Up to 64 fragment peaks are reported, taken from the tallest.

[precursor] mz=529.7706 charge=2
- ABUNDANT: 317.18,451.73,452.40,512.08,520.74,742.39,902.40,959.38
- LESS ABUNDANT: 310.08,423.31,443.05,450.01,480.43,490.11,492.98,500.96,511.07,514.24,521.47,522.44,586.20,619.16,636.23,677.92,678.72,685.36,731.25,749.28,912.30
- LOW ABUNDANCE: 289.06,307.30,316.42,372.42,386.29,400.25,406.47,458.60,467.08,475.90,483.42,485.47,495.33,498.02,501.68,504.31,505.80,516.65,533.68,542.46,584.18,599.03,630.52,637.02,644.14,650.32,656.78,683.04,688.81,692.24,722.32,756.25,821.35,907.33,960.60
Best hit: VGC[Carbamidomethyl]GYVLYK
Match probability: 0.99
PTMs: carbamidomethylation on C3 | Molecular formula: C49H75N11O13S | Monoisotopic mass: 1057.5267 Da | Precursor mass error: -0.0 ppm | Intensity explained: 56% | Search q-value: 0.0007 | Precursor neutral mass: 1057.527 Da | Order taken from the database: none
Identified fragments: y7^2 at 451.73, parent-18^2 at 520.74, y6 at 742.39, y7 at 902.40, y8 at 959.38, b3 at 317.18, y3 at 423.31, b8 at 912.30, y2 at 310.08, b7 at 749.28, y4 at 522.44, y5 at 685.36, b6 at 636.23, b7-18 at 731.25, a3 at 289.06

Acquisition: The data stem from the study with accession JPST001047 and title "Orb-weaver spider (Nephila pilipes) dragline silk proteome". Material from Nephila pilipes was analysed. Sample conditions: material: dragline silk. Proteins were digested with trypsin. Tandem mass spectra were obtained on LTQ Orbitrap. Low-resolution MS/MS; allow 0.5 m/z on fragment masses.